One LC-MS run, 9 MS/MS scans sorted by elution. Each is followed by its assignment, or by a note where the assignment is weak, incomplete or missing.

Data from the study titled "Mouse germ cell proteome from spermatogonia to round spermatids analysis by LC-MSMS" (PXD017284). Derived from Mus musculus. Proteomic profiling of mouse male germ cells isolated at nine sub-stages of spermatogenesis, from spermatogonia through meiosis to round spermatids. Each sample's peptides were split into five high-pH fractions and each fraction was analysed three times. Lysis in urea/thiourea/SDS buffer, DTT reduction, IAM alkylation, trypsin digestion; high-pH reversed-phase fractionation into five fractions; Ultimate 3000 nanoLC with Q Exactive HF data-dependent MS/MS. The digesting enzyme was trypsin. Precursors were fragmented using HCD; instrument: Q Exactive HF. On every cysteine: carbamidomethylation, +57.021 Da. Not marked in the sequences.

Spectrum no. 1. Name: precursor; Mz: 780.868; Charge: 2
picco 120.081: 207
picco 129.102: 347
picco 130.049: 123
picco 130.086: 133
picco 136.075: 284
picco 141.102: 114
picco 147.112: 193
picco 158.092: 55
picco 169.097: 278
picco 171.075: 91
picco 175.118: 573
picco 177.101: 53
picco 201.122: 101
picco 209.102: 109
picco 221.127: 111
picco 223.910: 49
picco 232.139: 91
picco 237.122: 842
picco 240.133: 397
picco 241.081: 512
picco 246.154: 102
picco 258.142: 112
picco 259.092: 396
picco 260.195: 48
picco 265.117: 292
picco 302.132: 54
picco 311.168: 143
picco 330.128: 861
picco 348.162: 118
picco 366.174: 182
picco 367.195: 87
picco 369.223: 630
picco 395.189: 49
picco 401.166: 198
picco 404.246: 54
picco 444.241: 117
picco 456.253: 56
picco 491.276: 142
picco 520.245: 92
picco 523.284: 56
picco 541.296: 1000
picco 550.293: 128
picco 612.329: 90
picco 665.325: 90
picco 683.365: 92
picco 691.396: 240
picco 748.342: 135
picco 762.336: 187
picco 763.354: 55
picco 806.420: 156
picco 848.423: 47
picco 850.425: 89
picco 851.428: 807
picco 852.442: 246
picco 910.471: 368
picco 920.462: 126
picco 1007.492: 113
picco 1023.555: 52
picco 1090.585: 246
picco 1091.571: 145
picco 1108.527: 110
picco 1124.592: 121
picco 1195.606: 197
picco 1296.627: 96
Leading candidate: TYTSTSNN[+0.9840]SISGSLK [0.98]
Chemical formula: C64H105N17O28 | Protein match: Protein AF-10 (Mllt10, O54826) | Protein positions: 266-280 | Taxon: Mus musculus | Stretches of unproven order: T1-Y2, T3-S4, S9-I10, G12-S13
Matched peaks:
129.102	y1-H2O
130.086	y1-NH3
136.075	imm Y
147.112	y1
237.122	a2
240.133	int ISG-H2O
258.142	int ISG
260.195	y2
265.117	b2
404.246	y4
491.276	y5
691.396	y7
806.420	y8
920.462	y9
1007.492	y10
1108.527	y11
1296.627	y13

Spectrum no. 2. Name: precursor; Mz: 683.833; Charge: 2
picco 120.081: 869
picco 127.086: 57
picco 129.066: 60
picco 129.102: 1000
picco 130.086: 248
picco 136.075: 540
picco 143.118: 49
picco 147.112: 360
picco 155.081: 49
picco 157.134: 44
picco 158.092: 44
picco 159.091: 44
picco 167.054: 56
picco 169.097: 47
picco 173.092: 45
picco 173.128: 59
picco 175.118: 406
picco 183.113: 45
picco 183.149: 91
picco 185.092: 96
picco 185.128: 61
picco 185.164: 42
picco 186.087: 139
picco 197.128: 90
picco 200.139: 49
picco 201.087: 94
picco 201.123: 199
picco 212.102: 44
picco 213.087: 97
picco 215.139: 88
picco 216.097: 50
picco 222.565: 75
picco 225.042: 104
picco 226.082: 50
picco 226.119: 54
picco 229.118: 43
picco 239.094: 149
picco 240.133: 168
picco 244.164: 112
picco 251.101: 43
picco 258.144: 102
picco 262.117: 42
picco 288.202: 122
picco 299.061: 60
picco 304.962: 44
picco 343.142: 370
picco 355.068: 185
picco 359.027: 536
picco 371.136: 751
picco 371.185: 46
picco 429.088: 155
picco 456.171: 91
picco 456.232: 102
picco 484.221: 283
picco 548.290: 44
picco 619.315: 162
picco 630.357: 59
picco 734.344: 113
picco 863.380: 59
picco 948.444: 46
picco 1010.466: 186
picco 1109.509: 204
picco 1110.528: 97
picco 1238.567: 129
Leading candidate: KEVFEDAMEIR [0.99]
Chemical formula: C59H95N15O20S | Protein match: Nucleolin (Ncl, P09405) | Protein positions: 412-422 | Taxon: Mus musculus | Stretches of unproven order: M8-E9
Matched peaks:
120.081	imm F
158.092	y1-NH3
175.118	y1
240.133	b2-H2O
258.144	b2
288.202	y2
548.290	y4
619.315	y5
734.344	y6
863.380	y7
1010.466	y8
1109.509	y9
1238.567	y10

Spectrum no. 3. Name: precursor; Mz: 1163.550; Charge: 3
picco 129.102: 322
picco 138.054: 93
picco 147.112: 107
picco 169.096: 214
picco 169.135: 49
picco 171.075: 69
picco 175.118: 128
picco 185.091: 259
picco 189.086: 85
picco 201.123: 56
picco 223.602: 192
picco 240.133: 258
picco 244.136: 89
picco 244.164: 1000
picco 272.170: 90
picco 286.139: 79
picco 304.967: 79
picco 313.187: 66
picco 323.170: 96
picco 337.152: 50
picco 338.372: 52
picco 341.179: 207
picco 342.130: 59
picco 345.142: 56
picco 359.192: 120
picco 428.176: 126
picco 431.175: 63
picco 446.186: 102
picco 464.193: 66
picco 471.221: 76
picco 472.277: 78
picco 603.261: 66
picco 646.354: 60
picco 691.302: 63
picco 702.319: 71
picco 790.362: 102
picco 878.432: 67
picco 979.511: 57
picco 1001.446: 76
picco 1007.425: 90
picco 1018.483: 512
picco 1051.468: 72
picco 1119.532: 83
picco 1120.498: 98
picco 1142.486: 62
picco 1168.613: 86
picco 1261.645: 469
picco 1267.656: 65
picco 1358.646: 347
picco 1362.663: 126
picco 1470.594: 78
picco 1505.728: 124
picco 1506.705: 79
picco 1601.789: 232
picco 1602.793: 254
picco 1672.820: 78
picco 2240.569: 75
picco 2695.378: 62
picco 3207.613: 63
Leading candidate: TSSSTPSTDTTTSTDITTTPAATPTSGQGYVIDPK isolated at M+1 [0.90]
Chemical formula: C145H235N37O62 | Stretches of unproven order: T1-S2, S3-T5, P6-D15, I16-T19, P20-A22, P24-V31
Matched peaks:
129.102	y1-H2O
147.112	y1
171.075	b2-H2O
189.086	b2
240.133	int PAA
244.164	y2
286.139	int STP
341.179	y3-H2O
345.142	b4-H2O
359.192	y3
446.186	b5-H2O
464.193	b5
472.277	y4
603.261	int PSTDTT
1261.645	y12
1362.663	y13
1470.594	b15
1601.789	y16
1602.793	y16 isotope

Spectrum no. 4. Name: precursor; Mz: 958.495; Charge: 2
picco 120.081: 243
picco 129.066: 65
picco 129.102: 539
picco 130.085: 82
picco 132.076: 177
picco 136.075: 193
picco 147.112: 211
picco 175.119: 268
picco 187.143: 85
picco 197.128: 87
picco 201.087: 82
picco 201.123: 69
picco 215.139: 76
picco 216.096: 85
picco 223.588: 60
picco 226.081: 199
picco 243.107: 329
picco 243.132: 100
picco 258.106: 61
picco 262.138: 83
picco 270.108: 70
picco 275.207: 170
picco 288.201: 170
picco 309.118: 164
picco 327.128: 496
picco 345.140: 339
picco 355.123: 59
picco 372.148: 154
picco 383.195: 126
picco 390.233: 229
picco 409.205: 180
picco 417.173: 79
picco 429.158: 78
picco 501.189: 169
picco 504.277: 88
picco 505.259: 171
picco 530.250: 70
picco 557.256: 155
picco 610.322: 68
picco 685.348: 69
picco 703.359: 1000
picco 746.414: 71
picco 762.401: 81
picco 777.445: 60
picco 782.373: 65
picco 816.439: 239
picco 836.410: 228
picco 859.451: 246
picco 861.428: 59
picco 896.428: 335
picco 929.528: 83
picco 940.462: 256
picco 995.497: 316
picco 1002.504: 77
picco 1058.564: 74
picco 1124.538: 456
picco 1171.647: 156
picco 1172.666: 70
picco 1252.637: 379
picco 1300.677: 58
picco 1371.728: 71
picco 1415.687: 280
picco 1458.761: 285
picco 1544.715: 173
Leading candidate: ESQISAEIELLPTN[+0.9840]DKK [0.95]
Chemical formula: C82H138N20O32 | Protein match: AP-2 complex subunit mu (Ap2m1, P84091) | Protein positions: 363-379 | Taxon: Mus musculus | Stretches of unproven order: E1-Q3, P12-T13
Matched peaks:
129.102	y1-H2O
130.085	y1-NH3
147.112	y1
275.207	y2
327.128	b3-H2O
345.140	b3
390.233	y3
429.158	int PTN[+0.9840]D
505.259	y4
557.256	int PTN[+0.9840]DK
685.348	y6-H2O
703.359	y6
816.439	y7
929.528	y8
1058.564	y9
1171.647	y10
1300.677	y11
1371.728	y12
1458.761	y13

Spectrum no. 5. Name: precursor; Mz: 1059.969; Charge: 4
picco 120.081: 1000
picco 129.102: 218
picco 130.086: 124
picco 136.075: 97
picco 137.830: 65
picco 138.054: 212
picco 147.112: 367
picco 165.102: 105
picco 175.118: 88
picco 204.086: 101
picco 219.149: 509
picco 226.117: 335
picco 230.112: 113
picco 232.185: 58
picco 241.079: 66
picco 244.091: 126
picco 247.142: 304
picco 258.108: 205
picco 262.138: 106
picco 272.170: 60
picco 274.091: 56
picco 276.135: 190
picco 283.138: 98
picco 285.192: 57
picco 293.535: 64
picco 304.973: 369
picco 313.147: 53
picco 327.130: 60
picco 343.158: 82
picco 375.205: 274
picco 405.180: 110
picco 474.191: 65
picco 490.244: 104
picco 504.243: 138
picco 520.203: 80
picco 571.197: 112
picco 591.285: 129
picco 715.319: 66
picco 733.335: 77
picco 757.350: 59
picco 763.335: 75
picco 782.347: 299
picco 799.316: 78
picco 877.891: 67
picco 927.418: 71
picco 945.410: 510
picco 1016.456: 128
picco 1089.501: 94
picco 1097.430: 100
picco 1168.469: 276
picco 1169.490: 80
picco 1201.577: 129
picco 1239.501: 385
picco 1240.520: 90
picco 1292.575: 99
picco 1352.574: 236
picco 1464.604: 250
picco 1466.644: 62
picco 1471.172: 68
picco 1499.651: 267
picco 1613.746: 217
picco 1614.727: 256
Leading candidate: VFQESSGPQPSAAHSGYIFESHQQ[+0.9840]GIGDFEAPDQDDLDK isolated at M+2 [0.25]; alternatively VFQESSGPQPSAAHSGYIFESHQ[+0.9840]QGIGDFEAPDQDDLDK isolated at M+2 [0.25]; alternatively VFQESSGPQ[+0.9840]PSAAHSGYIFESHQQGIGDFEAPDQDDLDK isolated at M+2 [0.25]; alternatively VFQESSGPQPSAAHSGYIFESHQQGIGDFEAPDQDDLDK isolated at M+3 [0.10]
Deamidation and a 13C precursor both add about 1 Da.
Protein match: Homologous recombination OB-fold protein (Hrob, Q32P12) | Protein positions: 117-155 | Taxon: Mus musculus
Matched peaks under the best match:
120.081	imm F
129.102	y1-H2O
130.086	y1-NH3
136.075	imm Y
147.112	y1
219.149	a2
226.117	int PQ
230.112	int SAA
244.091	int DQ
247.142	b2
258.108	int QE
262.138	y2
276.135	int FQ
283.138	int GPQ
313.147	int QPS
343.158	int GIGD
375.205	b3
490.244	y4
504.243	b4
571.197	int PDQDD
591.285	b5
715.319	y6-H2O
733.335	y6
927.418	y8-H2O
945.410	y8
1016.456	y9
1292.575	y11
1464.604	y13
1466.644	y26-NH3++

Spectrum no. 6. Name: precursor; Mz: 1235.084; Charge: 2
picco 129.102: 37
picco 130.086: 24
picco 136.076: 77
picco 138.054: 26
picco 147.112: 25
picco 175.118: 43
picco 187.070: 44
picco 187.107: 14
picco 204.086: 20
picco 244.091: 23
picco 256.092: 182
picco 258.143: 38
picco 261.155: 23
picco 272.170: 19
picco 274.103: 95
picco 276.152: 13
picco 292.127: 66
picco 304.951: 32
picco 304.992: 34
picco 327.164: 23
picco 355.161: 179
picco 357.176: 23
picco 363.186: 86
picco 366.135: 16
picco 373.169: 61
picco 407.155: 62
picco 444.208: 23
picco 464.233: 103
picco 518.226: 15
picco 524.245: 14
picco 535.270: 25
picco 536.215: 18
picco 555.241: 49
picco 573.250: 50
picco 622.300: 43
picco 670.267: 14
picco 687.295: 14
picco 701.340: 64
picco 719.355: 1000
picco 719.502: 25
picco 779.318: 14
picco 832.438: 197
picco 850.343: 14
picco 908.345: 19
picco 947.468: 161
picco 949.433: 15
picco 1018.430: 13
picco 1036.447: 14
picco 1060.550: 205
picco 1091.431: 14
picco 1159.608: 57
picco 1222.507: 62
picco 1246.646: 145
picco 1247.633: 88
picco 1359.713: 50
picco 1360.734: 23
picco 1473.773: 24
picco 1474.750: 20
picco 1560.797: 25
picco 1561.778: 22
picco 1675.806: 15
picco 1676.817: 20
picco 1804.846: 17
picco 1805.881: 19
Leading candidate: DASVYQDESNLSVLDIPSATSEK isolated at M+1 [0.99]
Chemical formula: C104H166N26O43 | Protein match: Transcription initiation factor TFIID subunit 1 (Taf1, Q80UV9) | Protein positions: 1682-1704 | Taxon: Mus musculus | Stretches of unproven order: D1-A2, Y5-D7
Matched peaks:
129.102	y1-H2O
130.086	y1-NH3
136.076	imm Y
147.112	y1
187.070	b2
187.107	int SV
244.091	int QD
256.092	b3-H2O
258.143	y2-H2O
274.103	b3
276.152	y2
292.127	int YQ
355.161	b4-H2O
357.176	int PSAT
363.186	y3
373.169	b4
407.155	int YQD
444.208	int ESNL
464.233	y4
518.226	b5-H2O
535.270	y5
573.250	int PSATSE
622.300	y6
701.340	y7-H2O
719.355	y7
779.318	b7
832.438	y8
947.468	y9
1060.550	y10
1091.431	b10-H2O
1159.608	y11
1222.507	b11
1246.646	y12
1359.713	y13
1473.773	y14
1560.797	y15

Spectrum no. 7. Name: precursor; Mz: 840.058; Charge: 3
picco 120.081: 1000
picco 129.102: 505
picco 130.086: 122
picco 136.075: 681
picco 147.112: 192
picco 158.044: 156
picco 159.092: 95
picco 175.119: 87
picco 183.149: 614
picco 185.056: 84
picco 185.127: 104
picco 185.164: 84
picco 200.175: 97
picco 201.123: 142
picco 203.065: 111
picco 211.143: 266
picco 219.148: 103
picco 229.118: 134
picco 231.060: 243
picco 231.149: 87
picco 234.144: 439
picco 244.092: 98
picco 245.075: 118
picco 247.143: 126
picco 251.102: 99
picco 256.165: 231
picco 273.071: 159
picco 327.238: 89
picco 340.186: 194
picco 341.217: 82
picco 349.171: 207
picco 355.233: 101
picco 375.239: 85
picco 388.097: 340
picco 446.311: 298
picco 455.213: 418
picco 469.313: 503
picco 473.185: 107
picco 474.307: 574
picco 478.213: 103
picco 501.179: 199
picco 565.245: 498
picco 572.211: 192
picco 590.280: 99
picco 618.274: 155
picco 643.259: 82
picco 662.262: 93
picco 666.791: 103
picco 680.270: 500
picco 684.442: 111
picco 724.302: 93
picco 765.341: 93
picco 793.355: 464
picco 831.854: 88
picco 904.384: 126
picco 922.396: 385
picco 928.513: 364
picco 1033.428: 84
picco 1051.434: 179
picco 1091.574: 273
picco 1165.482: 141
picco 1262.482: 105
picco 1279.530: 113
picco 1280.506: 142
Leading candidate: KVFVPIEDYFNNEELDSEDSK isolated at M+1 [0.98]
Chemical formula: C112H165N25O41 | Protein match: Origin recognition complex subunit 3 (Orc3, Q9JK30) | Protein positions: 28-48 | Taxon: Mus musculus | Stretches of unproven order: K1-F3, P5-I6, E7-D8
Matched peaks:
120.081	imm F
129.102	y1-H2O
130.086	y1-NH3
136.075	imm Y
147.112	y1
185.056	int DS-H2O
200.175	a2
201.123	int LD-CO
203.065	int DS
211.143	b2-NH3
219.148	int VF-CO
229.118	int LD
234.144	y2
244.092	int NE
245.075	int ED
247.143	int VF
340.186	int PIE
349.171	y3
375.239	b3
446.311	a4
455.213	int PIED
474.307	b4
478.213	y4
565.245	y5
618.274	int PIEDY
662.262	y6-H2O
680.270	y6
684.442	b6
765.341	int PIEDYF
793.355	y7
904.384	y8-H2O
922.396	y8
928.513	b8
1033.428	y9-H2O
1051.434	y9
1091.574	b9
1165.482	y10
1279.530	y11

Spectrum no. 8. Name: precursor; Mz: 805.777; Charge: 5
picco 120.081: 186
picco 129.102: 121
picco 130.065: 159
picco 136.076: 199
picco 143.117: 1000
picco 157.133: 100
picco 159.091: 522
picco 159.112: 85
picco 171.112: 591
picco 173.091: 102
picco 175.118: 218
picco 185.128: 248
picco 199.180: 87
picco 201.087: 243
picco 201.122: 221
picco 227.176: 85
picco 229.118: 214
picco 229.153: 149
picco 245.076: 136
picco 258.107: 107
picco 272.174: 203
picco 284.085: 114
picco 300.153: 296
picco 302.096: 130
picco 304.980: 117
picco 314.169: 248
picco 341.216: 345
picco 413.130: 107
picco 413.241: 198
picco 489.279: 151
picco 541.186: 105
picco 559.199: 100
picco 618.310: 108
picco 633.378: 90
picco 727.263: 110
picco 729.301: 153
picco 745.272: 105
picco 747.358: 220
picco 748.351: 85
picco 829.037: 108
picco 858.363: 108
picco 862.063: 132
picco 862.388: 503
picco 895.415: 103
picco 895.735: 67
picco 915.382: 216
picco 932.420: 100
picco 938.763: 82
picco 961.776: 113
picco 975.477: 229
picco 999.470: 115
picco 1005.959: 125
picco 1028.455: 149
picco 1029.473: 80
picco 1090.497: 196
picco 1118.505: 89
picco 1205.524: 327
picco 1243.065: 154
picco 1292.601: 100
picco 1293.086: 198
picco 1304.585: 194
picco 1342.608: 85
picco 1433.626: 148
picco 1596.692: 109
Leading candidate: AVEGDEQWILAEVVSYSHATNKYEVDDIDEEGKER isolated at M+1 [0.98]
Chemical formula: C174H263N45O65 | Protein match: SAGA-associated factor 29 (Sgf29, Q9DA08) | Protein positions: 168-202 | Taxon: Mus musculus | Stretches of unproven order: A1-V2, G4-Q7, A11-V13, S15-H18, A19-K22, G32-E34
Matched peaks:
136.076	imm Y
143.117	a2
157.133	int LA-CO
159.091	imm W
171.112	b2
173.091	int AT
175.118	y1
185.128	int LA
199.180	int IL-CO
201.087	int AE
201.122	int VE-CO
227.176	int IL
229.118	int VE
245.076	int DE
258.107	int EQ
284.085	int EGD-H2O
300.153	b3
302.096	int EGD
314.169	int LAE
489.279	y4
618.310	y5
729.301	b7
747.358	y6
829.037	y21+++
862.063	y22+++
862.388	y7
915.382	b8
961.776	y25+++
975.477	y8
999.470	y26+++
1005.959	y17++
1028.455	b9
1090.497	y9
1205.524	y10
1243.065	y21++
1292.601	y22++
1304.585	y11
1433.626	y12
1596.692	y13

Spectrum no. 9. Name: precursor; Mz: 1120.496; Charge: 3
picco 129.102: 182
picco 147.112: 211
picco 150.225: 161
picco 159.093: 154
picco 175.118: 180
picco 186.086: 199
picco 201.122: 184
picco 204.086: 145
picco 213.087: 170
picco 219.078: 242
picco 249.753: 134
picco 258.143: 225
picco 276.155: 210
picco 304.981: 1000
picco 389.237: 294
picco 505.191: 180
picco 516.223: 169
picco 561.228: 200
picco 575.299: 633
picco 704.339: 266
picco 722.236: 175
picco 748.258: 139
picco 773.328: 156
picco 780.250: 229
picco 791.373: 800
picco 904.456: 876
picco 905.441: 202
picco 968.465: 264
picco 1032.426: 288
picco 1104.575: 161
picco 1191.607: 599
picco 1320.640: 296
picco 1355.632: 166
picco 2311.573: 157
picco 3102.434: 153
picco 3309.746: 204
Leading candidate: ANPDYENEVEASMDMDLLESSIISEGEIEK isolated at M+2 [0.90]
Chemical formula: C140H221N33O58S2 | Protein match: Protein virilizer homolog (Virma, A2AIV2) | Protein positions: 597-626 | Taxon: Mus musculus | Stretches of unproven order: A1-N2, P3-Y5, E6-V9, E10-L18, S21-I22, G26-E27
Matched peaks:
129.102	y1-H2O
147.112	y1
186.086	b2
201.122	int SI
213.087	int PD
219.078	int SM
258.143	y2-H2O
276.155	y2
389.237	y3
505.191	int PDYE
561.228	b5
575.299	y5
704.339	y6
791.373	y7
904.456	y8
1032.426	b9
1104.575	y10
1191.607	y11
1320.640	y12